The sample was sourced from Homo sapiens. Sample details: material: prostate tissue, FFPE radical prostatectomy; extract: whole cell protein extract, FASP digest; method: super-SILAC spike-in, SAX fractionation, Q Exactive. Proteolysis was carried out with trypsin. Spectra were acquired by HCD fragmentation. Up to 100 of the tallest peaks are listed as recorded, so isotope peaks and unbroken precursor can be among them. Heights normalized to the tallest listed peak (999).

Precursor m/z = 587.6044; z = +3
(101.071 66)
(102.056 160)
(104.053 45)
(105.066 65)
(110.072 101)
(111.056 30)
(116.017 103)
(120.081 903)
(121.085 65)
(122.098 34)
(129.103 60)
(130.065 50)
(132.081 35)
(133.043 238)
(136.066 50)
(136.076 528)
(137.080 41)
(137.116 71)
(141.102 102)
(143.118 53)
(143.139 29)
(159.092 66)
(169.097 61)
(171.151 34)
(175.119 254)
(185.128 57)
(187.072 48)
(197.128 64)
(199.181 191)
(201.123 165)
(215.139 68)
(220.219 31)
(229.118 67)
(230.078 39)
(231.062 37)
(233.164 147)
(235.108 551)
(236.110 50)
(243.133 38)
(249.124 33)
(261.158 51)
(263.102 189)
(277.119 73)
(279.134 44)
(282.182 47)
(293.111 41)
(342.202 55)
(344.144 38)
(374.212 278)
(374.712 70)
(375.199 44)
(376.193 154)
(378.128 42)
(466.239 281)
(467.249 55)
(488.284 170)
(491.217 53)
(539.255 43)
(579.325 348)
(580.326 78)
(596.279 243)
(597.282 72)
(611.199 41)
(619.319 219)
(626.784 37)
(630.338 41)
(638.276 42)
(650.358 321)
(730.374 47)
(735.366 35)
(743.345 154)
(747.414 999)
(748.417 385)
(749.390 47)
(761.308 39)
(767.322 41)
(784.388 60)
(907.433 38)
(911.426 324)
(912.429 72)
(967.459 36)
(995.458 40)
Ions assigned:
| m/z | ion |
|---|---|
| 101.071 | imm(Q) |
| 102.056 | imm(E) |
| 120.081 | imm(F) |
| 121.085 | imm(F) 13C |
| 133.043 | imm(C(cam)) |
| 136.076 | imm(Y) |
| 137.080 | imm(Y) 13C |
| 141.102 | internal-PA-CO |
| 169.097 | internal-PA |
| 175.119 | y1 |
| 185.128 | internal-AL |
| 201.123 | internal-LD-CO |
| 229.118 | internal-LD |
| 231.062 | internal-DD |
| 233.164 | a2 |
| 235.108 | internal-DF-CO |
| 236.110 | internal-DF-CO 13C |
| 249.124 | internal-FE-CO |
| 261.158 | b2 |
| 263.102 | internal-DF |
| 277.119 | internal-FE |
| 282.182 | internal-PAL |
| 344.144 | internal-LDD |
| 374.212 | y6++ |
| 374.712 | y6++ 13C |
| 376.193 | b3 |
| 378.128 | internal-DDF |
| 466.239 | y3 |
| 491.217 | b4 |
| 579.325 | y4 |
| 580.326 | y4 13C |
| 626.784 | y10-H2O++ |
| 638.276 | b5 |
| 650.358 | y5 |
| 730.374 | y6-NH3 |
| 747.414 | y6 |
| 748.417 | y6 13C |
| 767.322 | b6 |
| 907.433 | y7 |
Interpretation: FLDDFESC(cam)PALYQR
Probability: 0.99
PTMs: carbamidomethylation on C8
Error: +2.2 ppm
Intensity explained: 69%
Bonds covered: 11 of 13
Observed mass: 1759.791 Da